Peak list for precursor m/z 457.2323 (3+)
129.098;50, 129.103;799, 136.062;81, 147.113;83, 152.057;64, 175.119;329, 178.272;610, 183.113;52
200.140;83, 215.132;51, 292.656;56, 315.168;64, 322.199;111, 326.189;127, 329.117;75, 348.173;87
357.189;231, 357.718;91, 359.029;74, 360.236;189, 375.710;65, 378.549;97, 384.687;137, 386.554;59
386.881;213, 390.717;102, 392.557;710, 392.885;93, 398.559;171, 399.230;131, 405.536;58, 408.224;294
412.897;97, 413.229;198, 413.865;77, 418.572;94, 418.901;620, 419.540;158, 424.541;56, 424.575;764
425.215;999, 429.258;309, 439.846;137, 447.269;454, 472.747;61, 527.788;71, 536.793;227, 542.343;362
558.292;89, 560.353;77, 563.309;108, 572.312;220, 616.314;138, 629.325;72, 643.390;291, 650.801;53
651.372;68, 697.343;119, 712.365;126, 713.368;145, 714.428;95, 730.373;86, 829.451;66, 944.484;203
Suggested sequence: KAKDDATLS[Phospho]GKR (0.65); alternatively KAKDDAT[Phospho]LSGKR (0.35)
Observed mass: 1368.675 Da
Peak annotations (best match): 175.119: y1 | 183.113: b2-NH3 | 200.140: b2 | 215.132: y4-H3PO4²⁺ | 315.168: b6²⁺ | 322.199: y6-H3PO4²⁺ | 357.718: y7-H3PO4²⁺ | 360.236: y3 | 413.229: b8-H2O²⁺ | 424.575: prec-H3PO4³⁺ | 429.258: y4-H3PO4 | 472.747: y9-H3PO4²⁺ | 536.793: y10-H3PO4²⁺ | 542.343: y5-H3PO4 | 558.292: b5 | 572.312: y11-H3PO4²⁺ | 629.325: b6 | 643.390: y6-H3PO4 | 712.365: b7-H2O | 714.428: y7-H3PO4 | 730.373: b7 | 829.451: y8-H3PO4 | 944.484: y9-H3PO4

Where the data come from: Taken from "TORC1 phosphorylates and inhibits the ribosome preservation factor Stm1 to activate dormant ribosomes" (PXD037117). The study covers Saccharomyces cerevisiae and Homo sapiens. Sample conditions: extract: phosphopeptides (Fe(III)-IMAC enrichment). Instrument of acquisition: Orbitrap Fusion Lumos.